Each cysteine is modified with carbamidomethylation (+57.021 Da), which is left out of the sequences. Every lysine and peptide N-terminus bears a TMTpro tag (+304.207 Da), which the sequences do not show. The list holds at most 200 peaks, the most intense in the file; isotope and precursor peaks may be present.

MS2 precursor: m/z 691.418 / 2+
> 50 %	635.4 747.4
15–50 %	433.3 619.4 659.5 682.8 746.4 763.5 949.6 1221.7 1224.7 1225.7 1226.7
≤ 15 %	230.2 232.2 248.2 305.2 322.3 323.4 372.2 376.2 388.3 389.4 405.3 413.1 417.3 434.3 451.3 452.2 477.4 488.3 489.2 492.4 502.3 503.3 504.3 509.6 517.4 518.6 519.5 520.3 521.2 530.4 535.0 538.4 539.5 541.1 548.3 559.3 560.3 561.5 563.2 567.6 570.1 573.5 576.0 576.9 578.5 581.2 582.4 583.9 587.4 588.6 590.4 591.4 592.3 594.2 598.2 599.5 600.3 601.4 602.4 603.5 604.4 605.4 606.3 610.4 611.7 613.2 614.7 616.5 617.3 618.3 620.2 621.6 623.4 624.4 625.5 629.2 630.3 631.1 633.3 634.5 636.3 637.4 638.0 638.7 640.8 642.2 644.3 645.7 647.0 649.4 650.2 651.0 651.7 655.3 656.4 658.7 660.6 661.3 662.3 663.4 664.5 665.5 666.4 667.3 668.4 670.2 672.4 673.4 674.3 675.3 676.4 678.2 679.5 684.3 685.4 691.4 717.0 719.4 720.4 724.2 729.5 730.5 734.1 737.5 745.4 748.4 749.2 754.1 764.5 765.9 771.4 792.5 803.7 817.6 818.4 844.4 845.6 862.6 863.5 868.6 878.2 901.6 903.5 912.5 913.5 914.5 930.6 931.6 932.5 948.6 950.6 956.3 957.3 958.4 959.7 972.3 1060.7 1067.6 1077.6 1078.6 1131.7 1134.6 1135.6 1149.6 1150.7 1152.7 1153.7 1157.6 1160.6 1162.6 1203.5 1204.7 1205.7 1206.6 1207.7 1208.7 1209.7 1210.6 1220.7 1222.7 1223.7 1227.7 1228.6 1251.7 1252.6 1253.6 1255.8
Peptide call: QSVQPSK
Conf.: confident, 99%
Elemental formula: C48[13C]14H106N12[15N]4O18 | Matched intensity: 52% | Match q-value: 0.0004 | Measured neutral mass: 1380.821 Da | Residues whose order the peaks leave open: none
Annotation: 635.4 y3 | 747.4 b4 | 682.8 precursor-H2O²⁺ | 619.4 b3 | 949.6 y6 | 746.4 y4-NH3 | 433.3 b1 or y1-H2O | 763.5 y4 | 636.3 y3 M+1 | 451.3 y1 | 520.3 b2 | 748.4 b4 M+1 | 601.4 b3-H2O | 862.6 y5 | 591.4 a3 | 745.4 y4-H2O | 719.4 a4 | 950.6 y6 M+1 | 538.4 y2 | 620.2 b3 M+1 | 405.3 a1 | 617.3 y3-H2O | 492.4 a2 | 452.2 y1 M+1 | 844.4 b5 | 521.2 b2 M+1 | 764.5 y4 M+1 | 602.4 b3-H2O M+1 | 539.5 y2 M+1 | 863.5 y5 M+1 | 845.6 b5 M+1

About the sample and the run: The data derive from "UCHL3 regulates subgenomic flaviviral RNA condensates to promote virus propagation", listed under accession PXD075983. The sample comes from Homo sapiens. Recorded for this sample: strain: HEK293; material: streptavidin pulldown of cell lysate; extract: biotinylated proteins (BASU proximity labelling, streptavidin enrichment); mixed conditions: ZIKV sfRNA-BoxB or control RNA motif, Zika virus or mock infection. Digestion of the proteins employed trypsin. Mass spectrometer Q Exactive HF, fragmentation CID. Fragments were measured at unit resolution, so match them within 0.5 m/z.